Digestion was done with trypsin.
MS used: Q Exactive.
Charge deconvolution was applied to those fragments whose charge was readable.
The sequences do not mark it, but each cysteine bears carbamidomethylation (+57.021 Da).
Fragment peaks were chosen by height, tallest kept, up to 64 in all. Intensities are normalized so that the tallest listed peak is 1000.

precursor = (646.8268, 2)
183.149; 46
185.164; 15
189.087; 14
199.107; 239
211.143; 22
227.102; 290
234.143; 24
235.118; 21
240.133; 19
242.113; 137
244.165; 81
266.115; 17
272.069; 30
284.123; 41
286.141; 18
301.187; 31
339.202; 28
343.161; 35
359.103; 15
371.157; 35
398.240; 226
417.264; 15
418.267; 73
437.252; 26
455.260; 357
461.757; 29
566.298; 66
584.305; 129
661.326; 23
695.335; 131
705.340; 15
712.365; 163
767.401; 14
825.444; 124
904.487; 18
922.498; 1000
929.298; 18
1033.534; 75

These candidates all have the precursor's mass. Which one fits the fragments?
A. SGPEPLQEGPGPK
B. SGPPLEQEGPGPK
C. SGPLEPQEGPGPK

(A)
Number of matched b and y ions: 11 for A, 7 for B and 7 for C.

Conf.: confident
Fragment annotation: internal PL-CO 183.149; internal PE-CO 199.107; internal PL 211.143; internal PE 227.102; b3 242.113; y2 244.165; internal GPE-H2O 266.115; internal GPE 284.123; y3 301.187; internal PLQ 339.202; a4 343.161; b4 371.157; y4 398.240; y5 455.260; y9²⁺ 461.757; y6-H2O 566.298; y6 584.305; y7-NH3 695.335; y7 712.365; y8 825.444; y9-H2O 904.487; y9 922.498; y10-H2O 1033.534